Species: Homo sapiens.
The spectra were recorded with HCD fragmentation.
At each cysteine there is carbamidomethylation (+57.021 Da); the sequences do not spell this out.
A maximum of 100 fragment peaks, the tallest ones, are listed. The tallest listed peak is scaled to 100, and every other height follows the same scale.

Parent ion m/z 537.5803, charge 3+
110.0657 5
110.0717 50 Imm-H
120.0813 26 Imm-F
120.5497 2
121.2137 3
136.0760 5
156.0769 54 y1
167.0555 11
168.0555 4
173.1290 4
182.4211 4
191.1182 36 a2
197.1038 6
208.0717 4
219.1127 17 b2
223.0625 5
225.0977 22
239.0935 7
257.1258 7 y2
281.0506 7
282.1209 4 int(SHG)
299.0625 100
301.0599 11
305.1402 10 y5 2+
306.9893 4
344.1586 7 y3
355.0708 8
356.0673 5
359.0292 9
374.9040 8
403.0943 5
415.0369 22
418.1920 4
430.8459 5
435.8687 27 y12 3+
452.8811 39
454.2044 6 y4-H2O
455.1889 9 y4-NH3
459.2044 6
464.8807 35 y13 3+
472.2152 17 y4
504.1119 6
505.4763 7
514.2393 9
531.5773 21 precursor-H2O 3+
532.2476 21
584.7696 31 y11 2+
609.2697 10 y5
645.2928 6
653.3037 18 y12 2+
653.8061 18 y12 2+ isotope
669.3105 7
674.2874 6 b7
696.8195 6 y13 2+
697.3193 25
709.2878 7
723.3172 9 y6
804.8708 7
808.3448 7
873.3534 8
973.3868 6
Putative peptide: AFSHGSSLTNHQSTH
Probability correct: 99%
Modified residues: none | Molecular formula: C67H99N23O24 | Theoretical neutral mass: 1609.7233 Da | Error: -2.6 ppm | Intensity explained: 50% | Bonds covered: 10 of 14 | Measured neutral mass: 1609.719 Da | Order not fixed by the main ion series: A1-F2, G5-S7, L8-T9